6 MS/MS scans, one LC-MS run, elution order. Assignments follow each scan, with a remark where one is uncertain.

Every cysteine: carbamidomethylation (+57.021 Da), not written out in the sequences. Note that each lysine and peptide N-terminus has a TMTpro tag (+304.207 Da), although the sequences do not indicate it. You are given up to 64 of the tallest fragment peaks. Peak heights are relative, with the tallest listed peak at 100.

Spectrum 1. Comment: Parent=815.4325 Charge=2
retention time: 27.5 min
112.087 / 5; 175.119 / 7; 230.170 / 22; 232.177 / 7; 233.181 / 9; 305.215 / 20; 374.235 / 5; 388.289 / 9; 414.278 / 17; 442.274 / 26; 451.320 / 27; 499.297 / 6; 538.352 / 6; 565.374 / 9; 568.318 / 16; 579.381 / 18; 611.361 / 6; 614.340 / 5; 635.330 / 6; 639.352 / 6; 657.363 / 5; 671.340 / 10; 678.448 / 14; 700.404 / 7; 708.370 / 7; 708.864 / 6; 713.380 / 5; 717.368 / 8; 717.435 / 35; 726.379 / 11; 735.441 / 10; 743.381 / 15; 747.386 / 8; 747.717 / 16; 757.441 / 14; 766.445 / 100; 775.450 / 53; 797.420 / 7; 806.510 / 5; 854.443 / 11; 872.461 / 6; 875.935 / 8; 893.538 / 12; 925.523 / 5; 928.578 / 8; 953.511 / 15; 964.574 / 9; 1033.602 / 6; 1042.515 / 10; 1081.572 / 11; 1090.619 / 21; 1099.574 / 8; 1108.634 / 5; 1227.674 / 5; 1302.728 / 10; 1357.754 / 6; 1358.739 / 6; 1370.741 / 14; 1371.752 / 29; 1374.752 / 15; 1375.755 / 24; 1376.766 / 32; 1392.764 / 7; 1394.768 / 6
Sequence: HGS(ph)ASQVQK
Match probability: 90%
Not ruled out: HGSAS(ph)QVQK - 5%
The fragments leave the site open.
Modifications: phosphorylation on S3; Molecular formula: C54[13C]14H115N16[15N]4O23P; Intensity explained: 41%; Observed mass: 1628.850 Da
Annotated peaks (best match): 766.445 prec-H3PO4++ | 451.320 y1 | 442.274 b1 | 1090.619 y8-H3PO4 | 305.215 tag ion | 579.381 y2 | 414.278 a1 | 568.318 b3-H3PO4 | 953.511 b7-H3PO4 | 678.448 y3 | 893.538 y5 | 726.379 b5-H3PO4 | 854.443 b6-H3PO4 | 1081.572 b8-H3PO4 | 964.574 y6 | 499.297 b2 | 1033.602 y7-H3PO4 | 639.352 b4-H3PO4 | 806.510 y4

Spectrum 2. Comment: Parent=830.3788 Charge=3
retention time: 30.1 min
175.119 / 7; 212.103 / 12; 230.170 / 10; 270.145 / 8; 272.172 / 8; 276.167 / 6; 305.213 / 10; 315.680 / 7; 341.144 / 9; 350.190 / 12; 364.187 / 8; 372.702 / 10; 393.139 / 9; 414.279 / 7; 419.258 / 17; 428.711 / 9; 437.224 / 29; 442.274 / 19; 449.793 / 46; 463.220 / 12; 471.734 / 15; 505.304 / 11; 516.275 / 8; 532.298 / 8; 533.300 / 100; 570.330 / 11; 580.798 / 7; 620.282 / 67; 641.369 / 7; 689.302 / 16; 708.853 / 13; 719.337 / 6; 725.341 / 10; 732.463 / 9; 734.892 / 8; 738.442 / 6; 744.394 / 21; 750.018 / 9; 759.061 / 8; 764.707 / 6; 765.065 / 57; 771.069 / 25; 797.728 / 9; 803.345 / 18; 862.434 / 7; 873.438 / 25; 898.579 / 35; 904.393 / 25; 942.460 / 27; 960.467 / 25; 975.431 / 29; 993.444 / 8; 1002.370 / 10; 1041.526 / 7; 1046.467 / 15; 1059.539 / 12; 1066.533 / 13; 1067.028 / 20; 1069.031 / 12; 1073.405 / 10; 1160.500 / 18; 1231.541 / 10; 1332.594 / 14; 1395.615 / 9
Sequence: NNPNESVTANAATNS(ph)PSCTR
Match probability: 90%
Modifications: phosphorylation on S15; Molecular formula: C89[13C]7H159N30[15N]2O41PS; Intensity explained: 51%; Observed mass: 2488.115 Da
Annotated peaks: 533.300 b2 | 620.282 y5 | 975.431 y9-H3PO4 | 942.460 b6-H2O | 873.438 b5 | 904.393 y8-H3PO4 | 960.467 b6 | 744.394 b4 | 803.345 y7-H3PO4 | 1160.500 y11-H3PO4 | 419.258 b1 | 689.302 y6-H3PO4 | 1046.467 y10-H3PO4 | 1332.594 y13-H3PO4 | 1059.539 b7 | 212.103 internal-NP | 505.304 a2 | 305.213 tag ion | 1073.405 y9 | 1002.370 y8 | 1231.541 y12-H3PO4 | 341.144 internal-PNE | 516.275 b2-NH3 | 175.119 y1 | 1041.526 b7-H2O | 276.167 y2

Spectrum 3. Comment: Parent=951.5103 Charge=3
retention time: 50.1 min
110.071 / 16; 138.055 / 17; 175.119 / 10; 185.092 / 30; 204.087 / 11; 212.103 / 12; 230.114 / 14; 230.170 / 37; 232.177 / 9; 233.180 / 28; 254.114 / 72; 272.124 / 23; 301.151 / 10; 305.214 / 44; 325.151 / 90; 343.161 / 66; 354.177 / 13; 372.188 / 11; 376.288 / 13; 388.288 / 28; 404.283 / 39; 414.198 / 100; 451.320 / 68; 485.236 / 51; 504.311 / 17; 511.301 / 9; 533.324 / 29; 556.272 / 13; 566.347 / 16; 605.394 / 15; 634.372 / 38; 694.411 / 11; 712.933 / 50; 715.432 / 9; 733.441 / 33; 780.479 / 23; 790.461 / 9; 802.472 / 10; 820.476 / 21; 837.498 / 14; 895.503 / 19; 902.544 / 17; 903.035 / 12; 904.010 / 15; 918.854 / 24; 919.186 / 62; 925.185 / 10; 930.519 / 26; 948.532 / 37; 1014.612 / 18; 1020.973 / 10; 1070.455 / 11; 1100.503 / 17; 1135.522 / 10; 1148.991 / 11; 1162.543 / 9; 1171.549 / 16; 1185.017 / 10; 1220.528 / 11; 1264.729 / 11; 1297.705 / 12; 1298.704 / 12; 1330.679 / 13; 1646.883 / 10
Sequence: VETVSQPSES(ph)PKDTIDK
Match probability: 80%
Not ruled out: VETVSQPS(ph)ESPKDTIDK - 20%
The fragments leave the site open.
Observed mass: 2851.509 Da
Annotated peaks (best match): 451.320 y1 | 919.186 prec-H3PO4+++ M+1 | 712.933 y7++ | 305.214 tag ion | 404.283 b1 | 634.372 b3 | 948.532 b6 | 733.441 b4 | 533.324 b2 | 930.519 b6-H2O | 918.854 prec-H3PO4+++ | 780.479 y4 | 820.476 b5 | 895.503 y5 | 566.347 y2 | 904.010 y11-H3PO4++ | 376.288 a1 | 1330.679 b10-H3PO4 | 715.432 b4-H2O

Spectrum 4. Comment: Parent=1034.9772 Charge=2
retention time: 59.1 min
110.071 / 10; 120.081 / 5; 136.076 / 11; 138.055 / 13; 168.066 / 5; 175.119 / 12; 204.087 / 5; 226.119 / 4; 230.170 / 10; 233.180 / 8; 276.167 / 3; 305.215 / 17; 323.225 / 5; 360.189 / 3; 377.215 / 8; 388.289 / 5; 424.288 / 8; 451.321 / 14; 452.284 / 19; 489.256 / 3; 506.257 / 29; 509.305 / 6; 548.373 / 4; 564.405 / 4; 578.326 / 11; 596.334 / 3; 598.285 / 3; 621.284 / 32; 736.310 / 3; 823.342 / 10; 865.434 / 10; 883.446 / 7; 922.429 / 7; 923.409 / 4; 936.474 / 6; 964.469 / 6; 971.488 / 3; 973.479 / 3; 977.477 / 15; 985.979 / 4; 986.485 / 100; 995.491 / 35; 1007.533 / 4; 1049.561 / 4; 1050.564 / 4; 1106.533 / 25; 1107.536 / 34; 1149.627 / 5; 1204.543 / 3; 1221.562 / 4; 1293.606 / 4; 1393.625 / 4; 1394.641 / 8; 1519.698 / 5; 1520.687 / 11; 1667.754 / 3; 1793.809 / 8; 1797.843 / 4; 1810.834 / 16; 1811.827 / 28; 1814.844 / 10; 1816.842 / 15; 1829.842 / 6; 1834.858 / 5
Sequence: FGS(ph)TADALVSDDETTR
Match probability: 65%
Not ruled out: FGST(ph)ADALVSDDETTR - 35%
The fragments leave the site open.
Observed mass: 2067.940 Da
Annotated peaks (best match): 1107.536 y10 M+1 | 621.284 y5 | 506.257 y4 | 1106.533 y10 | 452.284 b1 | 305.215 tag ion | 175.119 y1 | 578.326 b3-H3PO4 | 865.434 b6-H3PO4 | 823.342 y7 | 424.288 a1 | 377.215 y3 | 509.305 b2 | 936.474 b7-H3PO4 | 120.081 Imm-F | 1519.698 y15-H3PO4 | 1050.564 b8-H3PO4 M+1 | 1221.562 y11 | 1049.561 b8-H3PO4 | 985.979 prec-H3PO4++ | 1204.543 y11-NH3 | 736.310 y6 | 276.167 y2 | 360.189 y3-NH3

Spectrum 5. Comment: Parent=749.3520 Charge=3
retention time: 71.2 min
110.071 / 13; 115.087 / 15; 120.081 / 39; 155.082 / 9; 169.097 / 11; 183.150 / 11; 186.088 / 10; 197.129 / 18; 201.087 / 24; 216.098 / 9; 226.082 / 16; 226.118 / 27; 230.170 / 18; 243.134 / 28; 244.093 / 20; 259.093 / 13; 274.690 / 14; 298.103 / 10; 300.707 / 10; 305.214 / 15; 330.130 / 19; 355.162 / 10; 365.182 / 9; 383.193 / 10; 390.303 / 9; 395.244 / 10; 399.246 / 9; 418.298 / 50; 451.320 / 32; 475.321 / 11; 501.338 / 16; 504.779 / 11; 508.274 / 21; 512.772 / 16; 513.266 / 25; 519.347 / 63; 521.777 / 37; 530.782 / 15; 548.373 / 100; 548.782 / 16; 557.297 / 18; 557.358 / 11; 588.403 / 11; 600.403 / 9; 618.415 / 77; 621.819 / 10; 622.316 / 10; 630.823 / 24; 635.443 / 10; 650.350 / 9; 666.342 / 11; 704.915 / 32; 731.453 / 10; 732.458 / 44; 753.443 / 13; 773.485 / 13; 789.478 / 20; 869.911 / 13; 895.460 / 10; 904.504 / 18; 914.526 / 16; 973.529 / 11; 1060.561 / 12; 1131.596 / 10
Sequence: ITVNGDS(ph)SAEAEELANEI
Match probability: 75%
Not ruled out: ITVNGDSS(ph)AEAEELANEI - 25%
The fragments leave the site open.
Observed mass: 2245.034 Da
Annotated peaks (best match): 618.415 b3 | 519.347 b2 | 418.298 b1 | 732.458 b4 | 243.134 y2-H2O | 789.478 b5 | 330.130 internal-EAE | 904.504 b6 | 501.338 b2-H2O | 305.214 tag ion | 1060.561 b8-H3PO4 | 973.529 b7-H3PO4 | 1131.596 b9-H3PO4 | 600.403 b3-H2O | 390.303 a1

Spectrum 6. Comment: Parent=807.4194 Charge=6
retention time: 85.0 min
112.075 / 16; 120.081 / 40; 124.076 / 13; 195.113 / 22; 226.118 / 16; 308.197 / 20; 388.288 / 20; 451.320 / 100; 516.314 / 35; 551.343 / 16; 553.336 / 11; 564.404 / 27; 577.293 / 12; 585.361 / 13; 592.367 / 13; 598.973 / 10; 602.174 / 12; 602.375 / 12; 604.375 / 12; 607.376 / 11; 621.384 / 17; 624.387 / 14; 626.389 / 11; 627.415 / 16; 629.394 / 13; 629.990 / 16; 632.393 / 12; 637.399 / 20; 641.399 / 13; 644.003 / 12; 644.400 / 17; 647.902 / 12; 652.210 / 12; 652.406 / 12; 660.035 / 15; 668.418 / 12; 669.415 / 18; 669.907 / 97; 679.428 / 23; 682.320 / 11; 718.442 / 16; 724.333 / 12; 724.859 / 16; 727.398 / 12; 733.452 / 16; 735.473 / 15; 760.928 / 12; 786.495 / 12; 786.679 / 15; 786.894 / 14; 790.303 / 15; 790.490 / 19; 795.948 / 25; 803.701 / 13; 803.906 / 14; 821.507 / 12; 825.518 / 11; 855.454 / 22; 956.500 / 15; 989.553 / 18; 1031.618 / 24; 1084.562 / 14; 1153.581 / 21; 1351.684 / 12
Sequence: FTSSQTQS(ph)PTPPKPPS(ph)PSFELGLSSFPPLPGAAGNLK
Match probability: 45%
Not ruled out: FTSSQTQS(ph)PTPPKPPSPS(ph)FELGLSSFPPLPGAAGNLK - 10%; FTSSQTQS(ph)PTPPKPPSPSFELGLS(ph)SFPPLPGAAGNLK - 10%; FTSSQTQSPT(ph)PPKPPS(ph)PSFELGLSSFPPLPGAAGNLK - 10%
The fragments leave the site open.
Observed mass: 4838.473 Da
Annotated peaks (best match): 451.320 y1 | 669.907 y11++ | 120.081 Imm-F | 516.314 y8++ | 564.404 y2 | 1031.618 y8 | 195.113 internal-PP | 855.454 b5 | 1153.581 b8-H3PO4 | 308.197 internal-PPL | 989.553 b13-H3PO4++ | 621.384 y10++ | 627.415 internal-PPK | 718.442 y4-NH3 | 226.118 internal-PGA | 735.473 y4 | 956.500 b6 | 1084.562 b7 | 1351.684 b10-H3PO4 | 727.398 b4 | 825.518 internal-PTPPK | 553.336 b2

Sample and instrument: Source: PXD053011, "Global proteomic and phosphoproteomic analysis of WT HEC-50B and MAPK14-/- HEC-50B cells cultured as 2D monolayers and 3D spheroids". The sample is from Homo sapiens. The sample: strain: HEC-50B; material: cells; time: 12 days culture; extract: phosphopeptides (Fe-NTA enrichment); mixed conditions: wild type and MAPK14 knockout, 2D monolayer and 3D spheroid; fraction: 4. Proteolysis: trypsin. Fragmentation was carried out by HCD, with Orbitrap Exploris 480 as the instrument.